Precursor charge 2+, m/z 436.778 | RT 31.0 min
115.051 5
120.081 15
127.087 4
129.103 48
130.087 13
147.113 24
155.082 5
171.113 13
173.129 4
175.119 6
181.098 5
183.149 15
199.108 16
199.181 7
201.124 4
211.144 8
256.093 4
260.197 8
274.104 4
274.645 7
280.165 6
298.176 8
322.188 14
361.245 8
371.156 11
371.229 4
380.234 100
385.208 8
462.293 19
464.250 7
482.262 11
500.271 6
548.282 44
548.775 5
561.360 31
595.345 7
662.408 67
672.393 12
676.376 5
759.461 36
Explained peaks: 147.113 -> y(1); 260.197 -> y(2); 361.245 -> y(3); 462.293 -> y(4); 561.360 -> y(5); 662.408 -> y(6); 759.461 -> y(7); 380.234 -> y(7)^2; 211.144 -> b(2); 129.103 -> y(1)-H2O; 130.087 -> y(1)-NH3; 371.229 -> y(7)-H2O^2; 595.345 -> b(6)-H2O; 183.149 -> a(2); 171.113 -> PT-CO internal; 173.129 -> TV-CO internal; 181.098 -> PT-H2O internal; 199.108 -> PT internal; 201.124 -> TV internal; 280.165 -> PTV-H2O internal; 298.176 -> PTV internal; 500.271 -> PTVTT internal
Top candidate: LPTVTTIK (confident)
Elemental formula: C40H73N9O12
Theoretical neutral mass: 871.5379 Da
Intensity explained: 72%
Bonds covered: 7 of 7
Measured neutral mass: 871.541 Da

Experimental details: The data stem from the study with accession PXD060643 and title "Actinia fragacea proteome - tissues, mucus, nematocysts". This sample is of Actinia fragacea origin. Conditions of this sample: extract: SDT buffer protein extract, trypsin digest. Proteins were proteolysed with trypsin. These are HCD spectra acquired on Q Exactive HF.